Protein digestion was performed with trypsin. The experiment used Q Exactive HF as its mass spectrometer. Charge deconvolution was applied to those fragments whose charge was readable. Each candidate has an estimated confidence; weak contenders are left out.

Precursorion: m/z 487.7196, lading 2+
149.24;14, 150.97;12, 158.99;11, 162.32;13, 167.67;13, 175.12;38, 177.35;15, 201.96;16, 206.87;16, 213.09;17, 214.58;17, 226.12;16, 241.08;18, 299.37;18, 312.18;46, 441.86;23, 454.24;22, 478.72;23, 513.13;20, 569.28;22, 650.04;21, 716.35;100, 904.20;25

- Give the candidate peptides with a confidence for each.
  EEFQEHR - high, 98%

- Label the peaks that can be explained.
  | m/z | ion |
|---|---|
| 716.35 | y5 |
| 312.18 | y2 |
| 175.12 | y1 |
| 478.72 | precursor-H2O^2 |
| 569.28 | y4 |
| 241.08 | b2-H2O |

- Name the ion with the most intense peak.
  The signal at m/z 716.35 is annotated y5: the last 5 residues (FQEHR), charge 1+.

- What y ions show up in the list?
  y1, y2, y4 and y5.

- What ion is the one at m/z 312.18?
  Assignment for m/z 312.18: y2, i.e. the last 2 residues (HR), charge 1+.